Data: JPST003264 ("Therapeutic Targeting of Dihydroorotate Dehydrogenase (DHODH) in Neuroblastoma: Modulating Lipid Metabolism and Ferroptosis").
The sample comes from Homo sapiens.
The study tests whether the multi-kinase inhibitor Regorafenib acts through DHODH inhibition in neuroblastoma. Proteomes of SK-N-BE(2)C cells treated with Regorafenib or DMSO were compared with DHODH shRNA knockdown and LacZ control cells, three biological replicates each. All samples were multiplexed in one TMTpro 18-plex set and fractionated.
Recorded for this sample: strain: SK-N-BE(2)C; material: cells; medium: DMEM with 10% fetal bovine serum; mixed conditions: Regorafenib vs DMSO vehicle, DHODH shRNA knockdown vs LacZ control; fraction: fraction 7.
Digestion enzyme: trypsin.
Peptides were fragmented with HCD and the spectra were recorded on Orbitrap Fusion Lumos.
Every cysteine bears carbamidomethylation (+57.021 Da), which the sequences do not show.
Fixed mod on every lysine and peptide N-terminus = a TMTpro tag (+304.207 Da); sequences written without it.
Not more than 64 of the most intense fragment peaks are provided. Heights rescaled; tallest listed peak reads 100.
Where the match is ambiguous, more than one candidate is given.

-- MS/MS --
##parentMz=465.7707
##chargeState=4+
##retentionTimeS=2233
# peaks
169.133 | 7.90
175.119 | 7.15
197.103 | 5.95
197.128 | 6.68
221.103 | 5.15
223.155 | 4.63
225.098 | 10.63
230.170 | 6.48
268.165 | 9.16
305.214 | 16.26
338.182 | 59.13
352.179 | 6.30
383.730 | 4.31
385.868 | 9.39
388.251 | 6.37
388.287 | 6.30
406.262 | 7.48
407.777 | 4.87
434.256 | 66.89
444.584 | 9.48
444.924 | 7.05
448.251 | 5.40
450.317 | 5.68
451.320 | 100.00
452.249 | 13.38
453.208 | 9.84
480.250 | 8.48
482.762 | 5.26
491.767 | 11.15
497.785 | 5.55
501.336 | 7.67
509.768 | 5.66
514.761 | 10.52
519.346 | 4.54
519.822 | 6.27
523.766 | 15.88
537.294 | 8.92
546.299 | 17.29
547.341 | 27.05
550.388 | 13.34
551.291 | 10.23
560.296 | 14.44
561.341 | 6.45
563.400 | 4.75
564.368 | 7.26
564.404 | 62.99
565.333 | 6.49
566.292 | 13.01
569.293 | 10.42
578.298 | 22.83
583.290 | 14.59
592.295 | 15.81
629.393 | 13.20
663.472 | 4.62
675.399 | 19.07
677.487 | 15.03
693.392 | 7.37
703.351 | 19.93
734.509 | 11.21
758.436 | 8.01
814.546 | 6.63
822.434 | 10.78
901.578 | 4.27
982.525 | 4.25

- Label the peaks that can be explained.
  - y1 +K, 451.32
- y2 +L, 564.40
- y3 +L, 677.49
- y4 +H, 814.55
- y4^2+, 407.78
- y5 +S, 901.58
- y6^2+ +H, 519.82
- b1 +E, 434.26
- b2 +L, 547.34
- b3 +Q, 675.40
- b4 +M[+15.9949], 822.43
- b5^2+ +H, 480.25
- b6^2+ +S, 523.77
- b7^2+ +H, 592.30
- b4-CH4SO, 758.44
- b6-CH4SO, 982.53
- b6-H2O^2+, 514.76
- b7-H2O^2+, 583.29
- a1, 406.26
- a2, 519.35
- internal HS-CO, 197.10
- internal HS, 225.10
- whole tag, 305.21

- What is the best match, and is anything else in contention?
  #1 ELQM[+15.9949]HSHLLK | firm
Another precursor seems to contribute: M[+15.9949]LQHIDYR (3+), giving y1 175.12, y2 338.18, y3 453.21, b2 565.33, y4 566.29, b3 693.39, y5 703.35